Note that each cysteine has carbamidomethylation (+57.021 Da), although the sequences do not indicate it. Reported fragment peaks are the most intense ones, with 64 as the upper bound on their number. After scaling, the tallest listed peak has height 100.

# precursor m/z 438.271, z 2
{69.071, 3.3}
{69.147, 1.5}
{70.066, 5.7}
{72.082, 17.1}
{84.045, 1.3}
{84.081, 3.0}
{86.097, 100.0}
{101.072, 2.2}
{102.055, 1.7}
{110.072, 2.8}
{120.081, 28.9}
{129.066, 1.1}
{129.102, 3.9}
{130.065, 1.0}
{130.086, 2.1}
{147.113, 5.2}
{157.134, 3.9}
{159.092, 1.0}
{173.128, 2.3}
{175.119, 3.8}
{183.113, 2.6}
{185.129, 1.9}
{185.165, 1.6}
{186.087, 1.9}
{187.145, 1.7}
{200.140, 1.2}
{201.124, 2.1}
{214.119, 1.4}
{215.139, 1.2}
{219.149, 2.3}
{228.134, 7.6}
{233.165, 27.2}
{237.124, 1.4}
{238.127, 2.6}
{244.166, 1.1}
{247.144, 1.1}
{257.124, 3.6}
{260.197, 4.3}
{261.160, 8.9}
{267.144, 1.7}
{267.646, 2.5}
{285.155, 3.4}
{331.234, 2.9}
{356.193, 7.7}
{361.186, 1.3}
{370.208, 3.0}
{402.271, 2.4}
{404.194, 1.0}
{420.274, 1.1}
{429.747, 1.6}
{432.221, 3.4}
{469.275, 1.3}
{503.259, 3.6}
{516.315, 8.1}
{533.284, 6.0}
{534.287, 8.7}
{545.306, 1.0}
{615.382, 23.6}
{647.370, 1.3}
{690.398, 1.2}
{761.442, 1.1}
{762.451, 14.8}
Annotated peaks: 147.113: y1 +K; 260.197: y2 +I; 331.234: y3 +A; 402.271: y4 +A; 516.315: y5 +N; 615.382: y6 +V; 762.451: y7 +F; 261.160: b2 +IF; 545.306: b5 +VNA; 129.102: y1-18; 130.086: y1-17; 233.165: a2; 157.134: AI-28 internal; 185.129: AI internal; 186.087: NA internal; 214.119: VN internal; 219.149: FV-28 internal; 247.144: FV internal; 257.124: NAA internal; 285.155: VNA internal; 356.193: VNAA internal; 361.186: FVN internal; 370.208: NAAI internal; 432.221: FVNA internal; 72.082: immonium V; 84.081: immonium K-17; 86.097: immonium L/I; 120.081: immonium F
ID: IFVNAAIK
Confidence in the match: 0.99
Modified residues: none
Molecular formula: C42H70N10O10
Theoretical neutral mass: 874.5276 Da
Intensity explained: 78%
Bonds covered: 7 of 7
Precursor neutral mass: 874.527 Da
Residues the ladder does not order: none

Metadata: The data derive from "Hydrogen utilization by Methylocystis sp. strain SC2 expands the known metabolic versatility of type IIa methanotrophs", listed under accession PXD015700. The sample was sourced from Methylocystis hydrogenophila. Sample conditions: strain: SC2; material: cells. Proteins were proteolysed with trypsin. What were the spectra measured on? Q Exactive.